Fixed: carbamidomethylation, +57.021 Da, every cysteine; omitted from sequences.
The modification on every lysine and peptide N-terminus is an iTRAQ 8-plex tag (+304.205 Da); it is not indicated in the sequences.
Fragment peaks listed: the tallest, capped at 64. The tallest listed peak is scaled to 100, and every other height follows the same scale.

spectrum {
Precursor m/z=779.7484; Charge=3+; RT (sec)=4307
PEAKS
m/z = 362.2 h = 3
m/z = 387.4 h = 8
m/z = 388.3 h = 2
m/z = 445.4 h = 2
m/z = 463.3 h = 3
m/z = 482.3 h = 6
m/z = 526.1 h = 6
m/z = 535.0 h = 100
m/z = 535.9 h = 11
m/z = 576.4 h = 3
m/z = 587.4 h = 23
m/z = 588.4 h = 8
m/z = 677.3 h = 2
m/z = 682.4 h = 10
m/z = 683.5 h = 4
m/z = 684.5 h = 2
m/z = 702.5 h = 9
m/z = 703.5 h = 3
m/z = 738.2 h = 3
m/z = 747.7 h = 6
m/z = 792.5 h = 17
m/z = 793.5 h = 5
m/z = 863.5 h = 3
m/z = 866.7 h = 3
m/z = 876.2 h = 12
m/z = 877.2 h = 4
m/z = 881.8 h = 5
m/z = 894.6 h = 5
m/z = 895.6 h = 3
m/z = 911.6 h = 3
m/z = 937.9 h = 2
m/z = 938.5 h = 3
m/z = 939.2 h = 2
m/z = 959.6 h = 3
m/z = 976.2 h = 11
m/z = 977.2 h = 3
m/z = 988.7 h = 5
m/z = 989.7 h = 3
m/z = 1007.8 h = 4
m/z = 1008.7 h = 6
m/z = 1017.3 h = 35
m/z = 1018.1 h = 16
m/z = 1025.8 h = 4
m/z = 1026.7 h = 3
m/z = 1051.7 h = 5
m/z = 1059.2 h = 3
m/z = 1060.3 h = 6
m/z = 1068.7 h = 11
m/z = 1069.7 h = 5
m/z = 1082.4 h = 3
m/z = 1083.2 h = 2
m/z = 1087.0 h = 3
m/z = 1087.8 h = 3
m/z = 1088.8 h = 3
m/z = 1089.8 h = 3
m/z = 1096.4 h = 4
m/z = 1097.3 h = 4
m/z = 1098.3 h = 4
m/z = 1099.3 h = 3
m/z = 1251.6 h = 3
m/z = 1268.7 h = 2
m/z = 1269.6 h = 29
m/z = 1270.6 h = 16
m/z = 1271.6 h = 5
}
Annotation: 387.4 -> y3 +VLR | 587.4 -> y5 +AE | 702.5 -> y6 +D | 1068.7 -> y9 +PLR | 535.0 -> y9^2 | 988.7 -> y18^2 | 362.2 -> b1 +G | 576.4 -> b3 +TI | 792.5 -> b5 +TD | 863.5 -> b6 +A | 1269.6 -> b10 | 876.2 -> b14^2 | 911.6 -> b15^2 +A | 976.2 -> b16^2 +E | 1051.7 -> y9-17 | 445.4 -> b2-18 | 1251.6 -> b10-18 | 388.3 -> y3+i | 588.4 -> y5+i | 703.5 -> y6+i | 793.5 -> b5+i | 1069.7 -> y9+i | 1270.6 -> b10+i
Match: GTITDASGFDPLRDAEVLR, confident
Mods: only the fixed ones | Calculated monoisotopic mass: 2336.2279 Da | Mass error: -1.9 ppm | Explained intensity: 58% | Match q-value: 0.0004 | Observed mass: 2336.223 Da

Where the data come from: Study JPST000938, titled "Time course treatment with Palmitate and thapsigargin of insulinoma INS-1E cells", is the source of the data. Organism of origin: Rattus rattus. Sample details: material: INS-1E insulinoma cells; strain: INS-1E. Cleaved with trypsin. The instrument was LTQ Orbitrap Velos, and the fragmentation method was CID. MS2 resolution: low (0.5 m/z tolerance).